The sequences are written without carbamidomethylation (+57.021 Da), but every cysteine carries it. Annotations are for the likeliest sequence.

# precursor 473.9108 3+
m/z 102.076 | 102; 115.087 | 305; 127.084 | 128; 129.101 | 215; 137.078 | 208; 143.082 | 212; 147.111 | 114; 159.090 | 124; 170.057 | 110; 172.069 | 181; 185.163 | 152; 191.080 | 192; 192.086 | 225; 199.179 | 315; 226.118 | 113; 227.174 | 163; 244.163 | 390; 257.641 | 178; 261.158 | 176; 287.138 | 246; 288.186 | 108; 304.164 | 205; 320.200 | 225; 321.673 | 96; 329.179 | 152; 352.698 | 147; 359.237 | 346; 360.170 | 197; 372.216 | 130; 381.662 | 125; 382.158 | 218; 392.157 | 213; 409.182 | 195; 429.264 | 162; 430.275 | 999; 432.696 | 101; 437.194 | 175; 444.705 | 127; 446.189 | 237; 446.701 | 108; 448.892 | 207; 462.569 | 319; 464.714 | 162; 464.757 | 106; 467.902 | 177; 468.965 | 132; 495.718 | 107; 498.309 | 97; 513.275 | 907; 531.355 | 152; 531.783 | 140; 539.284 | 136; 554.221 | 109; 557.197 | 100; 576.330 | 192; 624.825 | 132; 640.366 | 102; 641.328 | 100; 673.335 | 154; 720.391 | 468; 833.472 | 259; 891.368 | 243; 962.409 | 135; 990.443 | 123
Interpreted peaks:
159.090 imm. W
172.069 b2
359.237 y3
381.662 b7-H2O^2
382.158 b7-NH3^2
430.275 y4
446.189 b8^2
467.902 precursor-H2O^3
495.718 b9^2
531.783 y10^2
624.825 y11^2
640.366 y6
673.335 y12-NH3^2
891.368 b8
990.443 b9
Call: GNWGHLDQ(-nh3)VAALR
Probability: 30%

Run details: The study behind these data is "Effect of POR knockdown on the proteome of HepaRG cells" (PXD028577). This sample is of Homo sapiens origin. Recorded for this sample: strain: HepaRG; material: differentiated HepaRG cells. Proteolytic enzyme: trypsin. Spectra from 6550 iFunnel Q-TOF LC/MS.